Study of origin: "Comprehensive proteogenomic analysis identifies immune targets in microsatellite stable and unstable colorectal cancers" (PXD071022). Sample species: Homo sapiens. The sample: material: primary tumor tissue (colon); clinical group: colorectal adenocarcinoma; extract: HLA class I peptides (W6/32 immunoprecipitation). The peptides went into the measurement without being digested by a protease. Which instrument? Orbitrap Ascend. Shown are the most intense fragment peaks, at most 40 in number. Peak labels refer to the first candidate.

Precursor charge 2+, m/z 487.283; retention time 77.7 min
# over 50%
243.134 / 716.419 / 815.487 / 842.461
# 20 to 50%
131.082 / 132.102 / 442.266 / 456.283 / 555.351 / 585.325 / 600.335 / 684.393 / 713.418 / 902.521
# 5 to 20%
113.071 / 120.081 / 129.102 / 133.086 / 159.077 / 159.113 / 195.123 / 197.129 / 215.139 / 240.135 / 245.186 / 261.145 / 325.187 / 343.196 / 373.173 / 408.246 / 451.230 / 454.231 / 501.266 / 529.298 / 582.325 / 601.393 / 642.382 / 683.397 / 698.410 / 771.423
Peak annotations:
  132.102 y1
  261.145 y2
  601.393 y5
  716.419 y6
  815.487 y7
  408.246 y7(2+)
  902.521 y8
  159.077 b2
  373.173 b4
  501.266 b5
  600.335 b6
  713.418 b7
  842.461 b8
  243.134 y2-18
  698.410 y6-18
  240.135 b3-18
  582.325 b6-18
  131.082 a2
  343.196 VDK internal
  442.266 VDKV internal
  456.283 DKVL internal
Proposed peptide: ASVDKVLEL
Probability correct: 0.99
Also possible: none close
Calculated mass: 972.5492 Da
Bonds covered: 8 of 8
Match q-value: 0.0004
Protein match: Heterogeneous nuclear ribonucleoprotein D-like (HNRNPDL, O14979)
Protein positions: 200-208
Organism: Homo sapiens